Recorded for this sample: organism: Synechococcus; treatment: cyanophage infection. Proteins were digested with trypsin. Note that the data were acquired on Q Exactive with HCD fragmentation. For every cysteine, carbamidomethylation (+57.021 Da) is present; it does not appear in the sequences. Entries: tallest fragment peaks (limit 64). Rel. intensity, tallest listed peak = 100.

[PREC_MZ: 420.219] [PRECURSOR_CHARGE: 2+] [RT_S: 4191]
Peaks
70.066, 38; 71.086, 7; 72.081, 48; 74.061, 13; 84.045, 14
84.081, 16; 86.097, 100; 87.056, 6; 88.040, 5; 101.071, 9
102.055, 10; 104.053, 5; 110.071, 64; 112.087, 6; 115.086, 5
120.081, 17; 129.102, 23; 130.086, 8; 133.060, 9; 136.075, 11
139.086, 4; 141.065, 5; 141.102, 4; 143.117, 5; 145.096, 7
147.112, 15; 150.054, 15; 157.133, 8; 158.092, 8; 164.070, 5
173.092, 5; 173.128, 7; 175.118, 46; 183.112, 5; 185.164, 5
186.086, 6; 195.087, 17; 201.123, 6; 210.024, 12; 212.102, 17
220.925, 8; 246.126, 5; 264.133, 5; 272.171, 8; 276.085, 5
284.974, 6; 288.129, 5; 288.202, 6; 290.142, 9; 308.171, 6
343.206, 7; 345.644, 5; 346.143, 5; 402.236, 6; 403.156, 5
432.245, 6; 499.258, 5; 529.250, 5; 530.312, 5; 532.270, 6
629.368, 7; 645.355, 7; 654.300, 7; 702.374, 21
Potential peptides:
  HGLLEDR (0.65)
  HGLIEDR (0.25)
Mass alone cannot separate the I and L versions.
Labelled peaks for the leading candidate: 84.045 -> E-H2O immonium, 86.097 -> L/I immonium, 88.040 -> D immonium, 102.055 -> E immonium, 110.071 -> H immonium, 112.087 -> R-NH3 immonium, 158.092 -> y1-NH3, 175.118 -> y1, 195.087 -> b2, 290.142 -> y2, 308.171 -> b3, 532.270 -> y4, 645.355 -> y5, 702.374 -> y6